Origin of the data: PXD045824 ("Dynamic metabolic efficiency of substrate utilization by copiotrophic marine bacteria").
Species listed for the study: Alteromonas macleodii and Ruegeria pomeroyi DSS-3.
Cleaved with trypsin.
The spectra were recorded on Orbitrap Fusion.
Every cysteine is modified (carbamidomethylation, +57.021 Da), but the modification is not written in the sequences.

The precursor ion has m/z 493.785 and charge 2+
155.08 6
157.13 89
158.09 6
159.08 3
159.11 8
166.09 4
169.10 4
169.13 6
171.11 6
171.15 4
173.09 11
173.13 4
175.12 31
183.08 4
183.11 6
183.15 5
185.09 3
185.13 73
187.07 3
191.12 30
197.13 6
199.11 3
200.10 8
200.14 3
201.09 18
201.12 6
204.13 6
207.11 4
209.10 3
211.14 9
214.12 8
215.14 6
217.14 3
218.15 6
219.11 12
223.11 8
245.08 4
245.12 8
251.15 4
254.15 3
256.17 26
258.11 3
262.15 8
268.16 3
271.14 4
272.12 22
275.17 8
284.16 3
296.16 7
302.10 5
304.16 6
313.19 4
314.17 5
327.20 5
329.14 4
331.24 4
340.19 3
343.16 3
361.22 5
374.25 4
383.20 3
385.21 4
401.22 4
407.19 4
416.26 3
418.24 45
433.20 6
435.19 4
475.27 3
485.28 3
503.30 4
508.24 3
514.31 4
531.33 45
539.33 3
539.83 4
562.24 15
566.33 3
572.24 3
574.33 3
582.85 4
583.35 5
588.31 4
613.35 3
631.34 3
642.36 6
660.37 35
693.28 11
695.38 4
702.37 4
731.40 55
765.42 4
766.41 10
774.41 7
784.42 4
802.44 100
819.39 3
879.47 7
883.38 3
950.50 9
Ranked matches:
1) ALAAELGVSR (prob. 99%)
Modifications: none; Formula: C42H75N13O14; Calculated monoisotopic mass: 985.5556 Da; Bond coverage: 8 of 9; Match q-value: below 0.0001; Protein match: Transcriptional regulator, GntR family (SPO1553, Q5LT61); Protein positions: 46-55; Measured neutral mass: 985.555 Da; Residues the ladder does not order: A1-L2
Fragment ions: 157.13 -> a2, 158.09 -> y1-NH3, 171.11 -> int(LG), 173.09 -> int(AE-CO), 175.12 -> y1, 183.08 -> int(AE-H2O), 185.13 -> b2, 201.09 -> int(AE), 245.12 -> y2-NH3, 256.17 -> b3, 262.15 -> y2, 272.12 -> int(AAE), 296.16 -> int(AEL-H2O), 314.17 -> int(AEL), 327.20 -> b4, 361.22 -> y3, 385.21 -> int(LAAE), 401.22 -> y4-NH3, 418.24 -> y4, 531.33 -> y5, 642.36 -> y6-H2O, 660.37 -> y6, 731.40 -> y7, 784.42 -> y8-H2O, 802.44 -> y8
Looks chimeric with: AAAAQLAFASAEAKR (3+), giving 214.12 -> b3, 574.33 -> y5, 879.47 -> y8, 950.50 -> y9